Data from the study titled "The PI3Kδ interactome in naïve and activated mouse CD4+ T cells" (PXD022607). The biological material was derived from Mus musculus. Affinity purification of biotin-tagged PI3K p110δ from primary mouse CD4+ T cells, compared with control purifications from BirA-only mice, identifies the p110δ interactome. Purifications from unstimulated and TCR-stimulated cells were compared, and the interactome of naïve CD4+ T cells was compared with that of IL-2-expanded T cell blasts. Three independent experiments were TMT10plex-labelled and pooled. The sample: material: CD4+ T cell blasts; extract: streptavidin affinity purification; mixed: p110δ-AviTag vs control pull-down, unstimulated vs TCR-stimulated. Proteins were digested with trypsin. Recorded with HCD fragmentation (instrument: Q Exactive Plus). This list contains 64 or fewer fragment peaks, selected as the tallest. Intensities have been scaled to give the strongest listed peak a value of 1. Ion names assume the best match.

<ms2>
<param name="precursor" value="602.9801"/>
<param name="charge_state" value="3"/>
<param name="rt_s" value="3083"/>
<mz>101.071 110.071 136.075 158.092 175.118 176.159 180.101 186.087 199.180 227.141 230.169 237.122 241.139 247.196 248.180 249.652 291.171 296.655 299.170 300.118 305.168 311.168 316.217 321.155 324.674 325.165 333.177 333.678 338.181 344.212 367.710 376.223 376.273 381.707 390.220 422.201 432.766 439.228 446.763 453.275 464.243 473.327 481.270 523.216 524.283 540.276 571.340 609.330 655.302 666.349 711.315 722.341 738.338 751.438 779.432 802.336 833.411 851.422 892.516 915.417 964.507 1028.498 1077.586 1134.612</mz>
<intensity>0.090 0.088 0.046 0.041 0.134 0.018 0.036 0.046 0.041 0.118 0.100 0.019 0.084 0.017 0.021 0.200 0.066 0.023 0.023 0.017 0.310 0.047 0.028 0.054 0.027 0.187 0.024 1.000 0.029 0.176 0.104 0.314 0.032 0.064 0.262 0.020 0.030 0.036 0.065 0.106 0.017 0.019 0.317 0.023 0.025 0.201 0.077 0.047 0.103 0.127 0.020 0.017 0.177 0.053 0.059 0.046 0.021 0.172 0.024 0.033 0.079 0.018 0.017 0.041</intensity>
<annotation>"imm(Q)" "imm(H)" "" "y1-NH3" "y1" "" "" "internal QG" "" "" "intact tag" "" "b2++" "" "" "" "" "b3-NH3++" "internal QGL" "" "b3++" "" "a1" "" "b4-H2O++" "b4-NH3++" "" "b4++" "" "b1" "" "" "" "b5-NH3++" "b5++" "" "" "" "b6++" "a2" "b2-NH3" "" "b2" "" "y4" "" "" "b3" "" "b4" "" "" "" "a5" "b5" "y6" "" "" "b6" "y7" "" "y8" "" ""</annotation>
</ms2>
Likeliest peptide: (+229.16)-NHQGLLLM(+31.99)DTTFR [90%]
Chemical formula: C75[13C]4H128N21[15N]O24S
Monoisotopic mass: 1805.9297 Da
Error: -6.2 ppm
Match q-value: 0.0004
Measured neutral mass: 1805.918 Da
Stretches of unproven order: M8-D9, T10-F12